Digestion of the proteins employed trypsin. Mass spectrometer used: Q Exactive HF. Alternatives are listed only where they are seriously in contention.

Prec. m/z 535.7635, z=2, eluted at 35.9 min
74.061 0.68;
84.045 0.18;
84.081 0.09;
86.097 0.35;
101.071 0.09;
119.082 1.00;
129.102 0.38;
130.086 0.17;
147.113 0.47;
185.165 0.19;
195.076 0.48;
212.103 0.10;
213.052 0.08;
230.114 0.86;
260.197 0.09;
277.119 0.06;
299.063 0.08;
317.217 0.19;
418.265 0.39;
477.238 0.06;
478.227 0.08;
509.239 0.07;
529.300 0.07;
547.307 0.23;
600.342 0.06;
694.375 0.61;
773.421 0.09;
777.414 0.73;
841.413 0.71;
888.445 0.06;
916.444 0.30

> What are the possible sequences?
{"TQM[Oxidation]FETGIK": 0.99}

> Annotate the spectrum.
147.11 y1
260.20 y2
317.22 y3
418.27 y4
547.31 y5
694.38 y6
841.41 y7
230.11 b2
129.10 y1-H2O
130.09 y1-NH3
529.30 y5-H2O
777.41 y7-CH4SO
212.10 b2-H2O
74.06 a1
277.12 internal FE
84.05 imm E-H2O
84.08 imm K-NH3
86.10 imm L/I
101.07 imm Q